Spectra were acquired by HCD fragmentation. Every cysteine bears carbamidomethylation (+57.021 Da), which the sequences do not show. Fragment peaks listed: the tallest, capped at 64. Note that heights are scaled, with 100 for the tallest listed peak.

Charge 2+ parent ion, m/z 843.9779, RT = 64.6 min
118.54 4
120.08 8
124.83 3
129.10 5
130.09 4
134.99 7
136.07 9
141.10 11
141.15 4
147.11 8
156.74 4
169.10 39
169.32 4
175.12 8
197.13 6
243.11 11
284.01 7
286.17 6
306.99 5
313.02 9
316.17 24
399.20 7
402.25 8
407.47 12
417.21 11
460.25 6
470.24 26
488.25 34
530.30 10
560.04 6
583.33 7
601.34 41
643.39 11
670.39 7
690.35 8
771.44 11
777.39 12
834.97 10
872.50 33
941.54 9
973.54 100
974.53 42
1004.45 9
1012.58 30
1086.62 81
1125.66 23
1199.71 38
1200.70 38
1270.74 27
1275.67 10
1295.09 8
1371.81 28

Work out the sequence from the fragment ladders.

The precursor sits at m/z 843.9779 with charge 2+, so the neutral mass is 1685.941 Da.

Start at 19.018 (water plus a proton) and follow the y series from the C-terminus:
y1 175.12: +156.10 = R
y3 402.25: +227.13 = possibly A + R, or L/I + N, or Q + V
y4 530.30: +128.05 = Q
y5 643.39: +113.09 = L/I
y6 771.44: +128.05 = Q
y7 872.50: +101.06 = T
y8 973.54: +101.04 = T
y9 1086.62: +113.08 = L/I
y10 1199.71: +113.09 = L/I
y11 1270.74: +71.03 = A
Beyond the last y ion, up to the whole peptide (MH+): 416.21 = a gap of unknown composition

The b series goes from the N-terminus, and its starting value is a proton (1.007):
b2 169.10: +168.09 = possibly A + P
b3 316.17: +147.07 = F
b4 417.21: +101.04 = T
b5 488.25: +71.04 = A
b6 601.34: +113.09 = L/I

Combined: {168.09}FTALLTTQLQ{227.13}R. These steps give only the mass of each gap. Any L could be I.

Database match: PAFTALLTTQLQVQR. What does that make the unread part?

PA weighs 168.090, for the gap of 168.09.
VQ weighs 227.127, for the gap of 227.13.
The peptide's calculated mass is 1685.946 Da.

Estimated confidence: 99%
Fragment ions: 120.08 imm. F, 141.10 a2, 169.10 b2, 175.12 y1, 286.17 int. TAL, 316.17 b3, 399.20 b4-18, 402.25 y3, 417.21 b4, 460.25 a5, 470.24 b5-18, 488.25 b5, 530.30 y4, 583.33 b6-18, 601.34 b6, 643.39 y5, 771.44 y6, 834.97 prec-18(2+), 872.50 y7, 973.54 y8, 1086.62 y9, 1199.71 y10, 1200.70 y10 13C, 1270.74 y11, 1371.81 y12